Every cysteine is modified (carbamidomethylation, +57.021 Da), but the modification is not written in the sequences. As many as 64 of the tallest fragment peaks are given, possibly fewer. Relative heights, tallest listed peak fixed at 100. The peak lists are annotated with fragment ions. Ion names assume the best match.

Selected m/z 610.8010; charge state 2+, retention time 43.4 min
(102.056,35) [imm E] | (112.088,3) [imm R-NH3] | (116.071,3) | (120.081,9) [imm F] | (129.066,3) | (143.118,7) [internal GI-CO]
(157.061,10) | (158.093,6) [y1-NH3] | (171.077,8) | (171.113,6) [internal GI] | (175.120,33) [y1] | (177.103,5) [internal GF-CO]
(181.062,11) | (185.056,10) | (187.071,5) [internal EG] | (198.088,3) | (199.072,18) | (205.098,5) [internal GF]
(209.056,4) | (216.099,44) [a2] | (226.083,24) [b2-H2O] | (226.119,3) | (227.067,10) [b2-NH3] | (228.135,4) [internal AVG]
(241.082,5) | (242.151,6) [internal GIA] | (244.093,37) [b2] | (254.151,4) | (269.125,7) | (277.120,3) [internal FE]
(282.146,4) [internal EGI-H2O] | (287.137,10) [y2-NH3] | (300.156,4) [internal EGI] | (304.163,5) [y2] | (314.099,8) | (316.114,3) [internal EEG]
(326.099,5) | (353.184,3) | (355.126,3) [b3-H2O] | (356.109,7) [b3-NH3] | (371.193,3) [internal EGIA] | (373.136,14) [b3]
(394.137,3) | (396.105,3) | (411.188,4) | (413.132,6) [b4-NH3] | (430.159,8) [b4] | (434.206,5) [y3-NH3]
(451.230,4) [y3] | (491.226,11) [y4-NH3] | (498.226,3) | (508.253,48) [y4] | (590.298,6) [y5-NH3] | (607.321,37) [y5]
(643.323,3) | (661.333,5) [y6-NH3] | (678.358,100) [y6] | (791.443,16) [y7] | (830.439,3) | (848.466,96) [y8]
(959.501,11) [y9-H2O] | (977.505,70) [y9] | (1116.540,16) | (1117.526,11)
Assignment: NEEGIAVGFER - 99%
Modifications: none
Formula: C52H81N15O19
Monoisotopic mass: 1219.5833 Da
Backbone bonds with an ion: 9 of 10
Precursor neutral mass: 1219.587 Da
Residues the ladder does not order: N1-E2

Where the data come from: enzyme=trypsin. MS/MS acquired on Q Exactive.